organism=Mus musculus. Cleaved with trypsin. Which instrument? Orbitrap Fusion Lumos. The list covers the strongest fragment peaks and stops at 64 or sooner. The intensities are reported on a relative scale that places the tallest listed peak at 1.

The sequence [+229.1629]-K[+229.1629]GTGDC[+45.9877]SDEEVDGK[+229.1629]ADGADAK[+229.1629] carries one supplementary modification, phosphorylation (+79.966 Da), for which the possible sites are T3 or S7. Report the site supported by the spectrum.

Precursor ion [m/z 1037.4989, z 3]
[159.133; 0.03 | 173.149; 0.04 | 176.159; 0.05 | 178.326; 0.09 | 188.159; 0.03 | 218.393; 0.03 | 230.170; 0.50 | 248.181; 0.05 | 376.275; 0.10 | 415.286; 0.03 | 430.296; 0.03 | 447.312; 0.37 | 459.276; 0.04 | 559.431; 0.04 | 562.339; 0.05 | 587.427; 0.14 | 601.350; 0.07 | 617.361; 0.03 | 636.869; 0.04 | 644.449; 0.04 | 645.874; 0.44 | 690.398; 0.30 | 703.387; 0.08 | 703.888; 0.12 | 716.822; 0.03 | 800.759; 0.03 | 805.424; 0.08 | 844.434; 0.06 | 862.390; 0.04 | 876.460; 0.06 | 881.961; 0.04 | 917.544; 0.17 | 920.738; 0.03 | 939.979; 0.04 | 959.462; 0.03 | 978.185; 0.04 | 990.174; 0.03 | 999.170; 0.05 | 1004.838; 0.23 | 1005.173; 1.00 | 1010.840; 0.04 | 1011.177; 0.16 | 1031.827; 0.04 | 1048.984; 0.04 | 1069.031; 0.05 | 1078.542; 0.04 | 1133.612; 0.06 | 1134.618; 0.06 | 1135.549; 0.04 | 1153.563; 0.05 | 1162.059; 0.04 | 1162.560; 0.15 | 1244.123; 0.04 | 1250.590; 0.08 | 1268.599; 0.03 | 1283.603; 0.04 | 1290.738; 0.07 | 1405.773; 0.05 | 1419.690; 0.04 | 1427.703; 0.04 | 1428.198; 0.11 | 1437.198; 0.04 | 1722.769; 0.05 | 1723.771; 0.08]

Modified at S7: [+229.1629]-K[+229.1629]GTGDC[+45.9877]S[+79.9663]DEEVDGK[+229.1629]ADGADAK[+229.1629]. It is S7, and not T3, that fits b5^2 at 459.276 and b5 at 917.544.

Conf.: 0.99
Fragment ions: 376.275 is y1 | 447.312 is y2 | 562.339 is y3 | 690.398 is y5 | 805.424 is y6 | 876.460 is y7 | 617.361 is y8^2 | 1290.738 is y9 | 645.874 is y9^2 | 1405.773 is y10 | 703.387 is y10^2 | 881.961 is y13^2 | 587.427 is b1 | 644.449 is b2 | 917.544 is b5 | 459.276 is b5^2 | 636.869 is y9-H2O^2 | 1250.590 is b8-H3PO4 | 1722.769 is b12-H3PO4 | 1069.031 is b14-H3PO4^2 | 1162.059 is b16-H3PO4^2 | 1283.603 is b19-H3PO4^2 | 559.431 is a1 | 1004.838 is p-H3PO4^3 | 1031.827 is p-NH3^3 | 415.286 is int GK[+229.1629] | 601.350 is int DGK[+229.1629]A | 230.170 is whole tag | 703.888 is y10^2 M+1 | 1723.771 is b12-H3PO4 M+1